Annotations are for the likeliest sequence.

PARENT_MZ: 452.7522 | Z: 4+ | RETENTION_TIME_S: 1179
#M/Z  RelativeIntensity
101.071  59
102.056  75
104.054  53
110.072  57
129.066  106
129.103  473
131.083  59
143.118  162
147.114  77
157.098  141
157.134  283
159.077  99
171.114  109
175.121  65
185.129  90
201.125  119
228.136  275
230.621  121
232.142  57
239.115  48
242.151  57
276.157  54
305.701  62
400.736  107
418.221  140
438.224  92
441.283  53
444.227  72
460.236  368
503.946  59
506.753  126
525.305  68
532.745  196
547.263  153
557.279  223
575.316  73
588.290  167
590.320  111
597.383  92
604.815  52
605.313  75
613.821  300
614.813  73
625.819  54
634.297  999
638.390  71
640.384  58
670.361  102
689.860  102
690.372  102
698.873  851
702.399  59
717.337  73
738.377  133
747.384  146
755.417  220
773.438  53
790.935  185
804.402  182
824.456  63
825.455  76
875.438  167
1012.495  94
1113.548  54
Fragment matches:
- 147.114: y1
- 276.157: y2
- 575.316: y5
- 738.377: y6
- 875.438: y7
- 438.224: y7++
- 1012.495: y8
- 506.753: y8++
- 1113.548: y9
- 557.279: y9++
- 613.821: y10++
- 670.361: y11++
- 698.873: y12++
- 755.417: y13++
- 503.946: y13+++
- 790.935: y14++
- 129.066: b2
- 228.136: b3
- 129.103: y1-H2O
- 604.815: y10-H2O++
- 605.313: y10-NH3++
- 101.071: a2
- 242.151: int. ALG
- 102.056: imm(E)
- 110.072: imm(H)
Rank 1: AGVALGLLTHHYGNKEK [0.99]
Modified residues: none
Calculated monoisotopic mass: 1806.9741 Da
Intensity explained: 44%
Cleavages seen: 13 of 16
Source protein: Transcriptional regulator, TetR family (DVU_1690, Q72BE6)
Protein's organism: Nitratidesulfovibrio vulgaris
Observed mass: 1806.980 Da
Order not shown by the fragments: A1-G2, G13-K15
Further peaks fit a co-eluting peptide: LKADPLEGAPMGR/3 at m/z 452.24, with y1 175.121, y2 232.142, y4 460.236, b5 525.305, y6 588.290, b6 638.390, y7 717.337, b8 824.456

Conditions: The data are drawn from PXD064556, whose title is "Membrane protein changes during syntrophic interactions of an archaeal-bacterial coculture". Species in the dataset: Nitratidesulfovibrio vulgaris str. Hildenborough and Methanococcus maripaludis S2. Recorded for this sample: material: whole cells; medium: CCMA medium, anaerobic, 37 °C; time: stationary phase. The protease here was trypsin. Spectra were acquired by HCD fragmentation; the instrument was Orbitrap Exploris 480.